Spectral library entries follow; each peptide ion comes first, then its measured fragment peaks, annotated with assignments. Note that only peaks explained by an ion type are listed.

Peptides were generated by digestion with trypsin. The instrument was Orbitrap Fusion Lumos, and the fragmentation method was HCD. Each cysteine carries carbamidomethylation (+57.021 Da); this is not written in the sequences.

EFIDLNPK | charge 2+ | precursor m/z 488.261
102.055 6 a1
120.081 27 imm(F)
129.102 5 y1-H2O
130.086 3 y1-NH3
147.113 7 y1
201.123 8 ID-CO internal
226.154 10 y2-H2O
228.134 4 LN internal
229.118 15 ID internal
233.165 4 FI-CO internal
244.165 82 y2
249.123 50 a2
259.108 9 b2-H2O
261.159 2 FI internal
277.118 10 b2
341.181 9 y3-NH3
342.202 2 IDL internal
343.161 4 DLN internal
350.205 4 y6 2+
358.208 18 y3
372.191 5 b3-H2O
454.265 2 y4-NH3
456.246 4 IDLN internal
471.292 27 y4
568.308 2 y5-H2O
569.292 2 y5-NH3
586.318 100 y5
699.402 38 y6
846.466 2 y7
P(correct): 0.99